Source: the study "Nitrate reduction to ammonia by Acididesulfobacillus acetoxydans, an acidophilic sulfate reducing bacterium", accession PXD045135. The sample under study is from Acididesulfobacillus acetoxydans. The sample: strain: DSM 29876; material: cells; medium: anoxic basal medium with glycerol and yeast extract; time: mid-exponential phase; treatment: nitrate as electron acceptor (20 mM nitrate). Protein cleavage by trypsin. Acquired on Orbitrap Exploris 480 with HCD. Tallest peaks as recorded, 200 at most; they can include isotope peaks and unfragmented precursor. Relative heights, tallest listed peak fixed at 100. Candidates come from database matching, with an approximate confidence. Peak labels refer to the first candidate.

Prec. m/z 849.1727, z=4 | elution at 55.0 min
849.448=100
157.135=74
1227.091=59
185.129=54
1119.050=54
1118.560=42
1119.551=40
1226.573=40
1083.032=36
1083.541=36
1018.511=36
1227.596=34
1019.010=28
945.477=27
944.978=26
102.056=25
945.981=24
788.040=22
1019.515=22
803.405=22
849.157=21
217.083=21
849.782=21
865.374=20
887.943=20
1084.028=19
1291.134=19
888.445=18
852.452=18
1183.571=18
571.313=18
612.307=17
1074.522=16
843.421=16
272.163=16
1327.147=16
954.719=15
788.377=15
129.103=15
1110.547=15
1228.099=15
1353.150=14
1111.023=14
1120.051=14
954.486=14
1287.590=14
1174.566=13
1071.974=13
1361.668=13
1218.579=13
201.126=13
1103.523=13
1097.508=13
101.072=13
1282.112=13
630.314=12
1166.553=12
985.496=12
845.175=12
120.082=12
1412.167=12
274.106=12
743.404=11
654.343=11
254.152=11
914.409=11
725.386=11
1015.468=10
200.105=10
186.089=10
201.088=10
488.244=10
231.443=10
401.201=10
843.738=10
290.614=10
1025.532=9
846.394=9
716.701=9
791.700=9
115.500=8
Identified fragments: y15^2 = 852.452, y16^2 = 887.943, y17^2 = 944.978, y18^2 = 1018.511, y19^2 = 1083.032, y20^2 = 1118.560, y22^2 = 1226.573, y25^2 = 1361.668, y26^2 = 1412.167, b2 = 185.129, b3 = 272.163, b4 = 401.201, b6 = 571.313, b8 = 743.404, y1-H2O = 102.056, y15-H2O^2 = 843.421, y19-NH3^2 = 1074.522, y21-NH3^2 = 1174.566, y23-NH3^2 = 1282.112, y25-NH3^2 = 1353.150, b3-H2O = 254.152, b7-H2O = 654.343, b8-H2O = 725.386, b25-H2O^2 = 1291.134, a2 = 157.135, internal-NA = 186.089, internal-AQ = 200.105, internal-EA = 201.088, internal-LS = 201.126, internal-SE = 217.083, internal-SEG = 274.106, immonium Q = 101.072, immonium F = 120.082, y16^2 isotope = 888.445, y17^2 isotope = 945.477, y17^2 2nd isotope = 945.981, y18^2 isotope = 1019.010, y18^2 2nd isotope = 1019.515, y19^2 isotope = 1083.541
Ranking:
1. ALSEGLTAAQSEAEFNAVLSDSIQKIYQASIT and a potassium ion in place of a proton (+37.956 Da), position not fixed by the fragments 40%
Neutral mass: 3392.662 Da